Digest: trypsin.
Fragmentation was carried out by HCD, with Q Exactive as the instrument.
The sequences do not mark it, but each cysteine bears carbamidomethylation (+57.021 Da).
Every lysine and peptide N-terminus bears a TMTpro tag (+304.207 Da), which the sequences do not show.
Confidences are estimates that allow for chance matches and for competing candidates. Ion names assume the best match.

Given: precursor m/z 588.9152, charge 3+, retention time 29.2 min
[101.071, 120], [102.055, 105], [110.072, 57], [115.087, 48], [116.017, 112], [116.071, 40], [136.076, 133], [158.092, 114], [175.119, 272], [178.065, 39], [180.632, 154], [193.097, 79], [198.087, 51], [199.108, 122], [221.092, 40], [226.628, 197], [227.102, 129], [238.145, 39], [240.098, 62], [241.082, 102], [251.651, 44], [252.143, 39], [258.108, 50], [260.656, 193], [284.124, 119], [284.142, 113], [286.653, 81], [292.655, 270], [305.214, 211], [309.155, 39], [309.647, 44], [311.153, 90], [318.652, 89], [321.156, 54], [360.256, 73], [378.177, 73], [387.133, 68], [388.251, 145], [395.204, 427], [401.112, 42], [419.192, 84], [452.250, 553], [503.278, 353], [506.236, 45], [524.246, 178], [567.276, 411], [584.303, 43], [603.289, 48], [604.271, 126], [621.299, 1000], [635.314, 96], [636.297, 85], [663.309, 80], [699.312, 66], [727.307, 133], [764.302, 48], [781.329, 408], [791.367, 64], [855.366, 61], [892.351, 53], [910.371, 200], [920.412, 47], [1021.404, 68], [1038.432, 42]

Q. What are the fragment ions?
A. y1+ +R 175.119, y3+ +GY 395.204, y4+ +E 524.246, y5+ +P 621.299, y5++ 311.153, y6+ +C 781.329, y7+ +E 910.371, y8+ +Q 1038.432, b1+ +M[Oxidation] 452.250, b2+ +D 567.276, b3+ +C 727.307, b4+ +Q 855.366, y1-NH3+ 158.092, y2-NH3+ 321.156, y3-NH3+ 378.177, y4-H2O+ 506.236, y5-H2O+ 603.289, y5-NH3+ 604.271, y6-NH3+ 764.302, y8-NH3+ 1021.404, b2-CH4SO+ 503.278, b3-CH4SO+ 663.309, b4-CH4SO+ 791.367, b5-CH4SO+ 920.412, a3+ 699.312, GY-CO internal 193.097, PE-CO internal 199.108, GY internal 221.092, PE internal 227.102, QE-H2O internal 240.098, QE internal 258.108, PEG internal 284.124, ECP internal 387.133, immonium Q 101.071, immonium E 102.055, immonium Y 136.076, intact tag 305.214

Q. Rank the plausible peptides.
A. M[Oxidation]DCQECPEGYR
Confidence: very strong, 99%

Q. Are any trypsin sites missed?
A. No missed sites.